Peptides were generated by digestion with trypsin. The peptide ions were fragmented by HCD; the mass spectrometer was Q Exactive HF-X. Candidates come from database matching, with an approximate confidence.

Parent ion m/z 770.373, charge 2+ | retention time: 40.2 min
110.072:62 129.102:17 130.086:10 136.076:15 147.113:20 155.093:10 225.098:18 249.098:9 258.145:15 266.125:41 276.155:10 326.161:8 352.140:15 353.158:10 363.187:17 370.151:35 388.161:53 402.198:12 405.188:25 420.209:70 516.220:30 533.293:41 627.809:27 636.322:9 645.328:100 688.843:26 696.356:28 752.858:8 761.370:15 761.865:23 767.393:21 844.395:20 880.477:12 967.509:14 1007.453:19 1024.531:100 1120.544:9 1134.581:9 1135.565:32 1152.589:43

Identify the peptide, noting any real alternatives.
YSHQGSLAYIGSEK
Probability: 0.99

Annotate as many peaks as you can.
110.072 -> Imm-H | 129.102 -> y1-H2O | 130.086 -> y1-NH3 | 136.076 -> Imm-Y | 147.113 -> y1 | 225.098 -> int. SH | 258.145 -> y2-H2O | 266.125 -> int. HQ | 276.155 -> y2 | 353.158 -> int. SHQ | 363.187 -> y3 | 370.151 -> b3-H2O | 388.161 -> b3 | 402.198 -> y4-H2O | 420.209 -> y4 | 516.220 -> b4 | 533.293 -> y5 | 636.322 -> y12-H2O++ | 645.328 -> y12++ | 688.843 -> y13++ | 696.356 -> y6 | 761.370 -> precursor-H2O++ | 761.865 -> precursor-NH3++ | 767.393 -> y7 | 844.395 -> b8 | 880.477 -> y8 | 967.509 -> y9 | 1007.453 -> b9 | 1024.531 -> y10 | 1120.544 -> b10 | 1134.581 -> y11-H2O | 1135.565 -> y11-NH3 | 1152.589 -> y11